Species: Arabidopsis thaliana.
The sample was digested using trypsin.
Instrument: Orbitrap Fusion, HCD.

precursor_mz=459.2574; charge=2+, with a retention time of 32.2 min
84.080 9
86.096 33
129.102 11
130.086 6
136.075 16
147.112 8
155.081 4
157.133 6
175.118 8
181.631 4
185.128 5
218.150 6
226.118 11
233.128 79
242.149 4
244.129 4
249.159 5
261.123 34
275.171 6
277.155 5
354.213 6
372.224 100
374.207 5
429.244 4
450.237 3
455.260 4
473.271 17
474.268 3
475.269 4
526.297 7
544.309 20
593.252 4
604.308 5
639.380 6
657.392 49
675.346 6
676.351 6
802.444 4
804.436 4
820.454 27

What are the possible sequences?
PYLATPGAK
ID confidence: firm, 99%

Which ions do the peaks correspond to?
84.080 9 Imm-K-NH3
86.096 33 Imm-L/I
129.102 11 y1-H2O
130.086 6 y1-NH3
136.075 16 Imm-Y
147.112 8 y1
155.081 4 int PG
157.133 6 int LA-CO
175.118 8 unknown
181.631 4 unknown
185.128 5 int LA
218.150 6 y2
226.118 11 int PGA
233.128 79 a2
242.149 4 unknown
244.129 4 unknown
249.159 5 int YL-CO
261.123 34 b2
275.171 6 y3
277.155 5 int YL
354.213 6 y4-H2O
372.224 100 y4
374.207 5 b3
429.244 4 unknown
450.237 3 unknown
455.260 4 y5-H2O
473.271 17 y5
474.268 3 unknown
475.269 4 unknown
526.297 7 y6-H2O
544.309 20 y6
593.252 4 unknown
604.308 5 unknown
639.380 6 y7-H2O
657.392 49 y7
675.346 6 unknown
676.351 6 unknown
802.444 4 y8-H2O
804.436 4 unknown
820.454 27 y8

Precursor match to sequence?
That is an error of -1.7 ppm, since the calculated m/z is 459.2582.

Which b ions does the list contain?
b2 and b3.